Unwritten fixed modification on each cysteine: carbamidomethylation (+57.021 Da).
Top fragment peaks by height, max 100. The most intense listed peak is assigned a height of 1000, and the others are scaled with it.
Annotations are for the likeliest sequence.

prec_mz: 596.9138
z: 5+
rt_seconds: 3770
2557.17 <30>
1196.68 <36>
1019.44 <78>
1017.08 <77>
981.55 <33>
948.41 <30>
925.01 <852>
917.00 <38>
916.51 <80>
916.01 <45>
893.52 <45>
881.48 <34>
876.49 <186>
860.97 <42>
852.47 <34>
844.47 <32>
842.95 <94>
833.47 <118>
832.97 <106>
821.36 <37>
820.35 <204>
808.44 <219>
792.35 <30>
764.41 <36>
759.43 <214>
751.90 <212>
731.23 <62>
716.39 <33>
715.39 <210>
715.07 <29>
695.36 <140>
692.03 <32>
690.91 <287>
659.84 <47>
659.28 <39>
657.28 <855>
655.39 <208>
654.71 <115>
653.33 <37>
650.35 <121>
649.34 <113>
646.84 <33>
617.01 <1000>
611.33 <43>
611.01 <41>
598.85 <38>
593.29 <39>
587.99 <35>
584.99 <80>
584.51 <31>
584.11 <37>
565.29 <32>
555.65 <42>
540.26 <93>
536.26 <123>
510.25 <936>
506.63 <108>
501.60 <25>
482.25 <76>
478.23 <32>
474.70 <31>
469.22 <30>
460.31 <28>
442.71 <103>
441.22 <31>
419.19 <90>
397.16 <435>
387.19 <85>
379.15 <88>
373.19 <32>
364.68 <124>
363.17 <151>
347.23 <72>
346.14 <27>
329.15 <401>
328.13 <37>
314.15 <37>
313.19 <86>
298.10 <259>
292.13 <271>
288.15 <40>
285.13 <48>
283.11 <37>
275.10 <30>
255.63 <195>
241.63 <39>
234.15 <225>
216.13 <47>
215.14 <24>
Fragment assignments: y2 +SK = 234.15, y3 +L = 347.23, y4 +L = 460.31, y8 = 893.52, y10 +FR = 1196.68, y10++ = 598.85, y11++ +I = 655.39, y12++ +A = 690.91, y13++ +H = 759.43, y13+++ = 506.63, y14++ +F = 832.97, y14+++ = 555.65, y15++ +S = 876.49, y16++ +P = 925.01, y16+++ = 617.01, y17++ +L = 981.55, y17+++ = 654.71, y18++ +A = 1017.08, b2 +HC = 298.10, b3 +V = 397.16, b4 +L = 510.25, b4++ = 255.63, b5 +M(ox) = 657.28, b5++ = 329.15, b6 +Y = 820.35, b7 +Q = 948.41, b7++ = 474.70, b8 +A = 1019.44, y2-H2O = 216.13, y16-H2O++ = 916.01, b3-H2O = 379.15, b5-CH4SO = 593.29, b13-NH3++ = 792.35, a4 = 482.25, p-CH4SO^5 = 584.11, internal FH = 285.13, internal YQ = 292.13, internal QAL = 313.19, internal YQA = 363.17, internal CVL = 373.19, internal PSFH = 469.22, internal PSFHA = 540.26, internal PSFHAI = 653.33, y14++ isotope = 833.47, y16-H2O++ isotope = 916.51
Top candidate: HCVLM(ox)YQALPSFHAIFRPHQALLSK
Confidence: 99%
Calculated monoisotopic mass: 2979.5364 Da | Mass error: -1.3 ppm | Bond coverage: 18 of 24 | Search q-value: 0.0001 | Protein match: Nucleolar protein 14 (Nop14, Q8R3N1) | Location: 700-724 | Residues whose order the peaks leave open: H1-C2, F16-R17, P18-A21, S24-K25

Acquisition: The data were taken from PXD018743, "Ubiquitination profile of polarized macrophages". Material from Mus musculus was analysed. Conditions of this sample: material: macrophages; treatment: lipopolysaccharide; extract: K-ε-GG ubiquitin remnant peptide enrichment. The protease here was trypsin. Spectra from Q Exactive, fragmentation method HCD.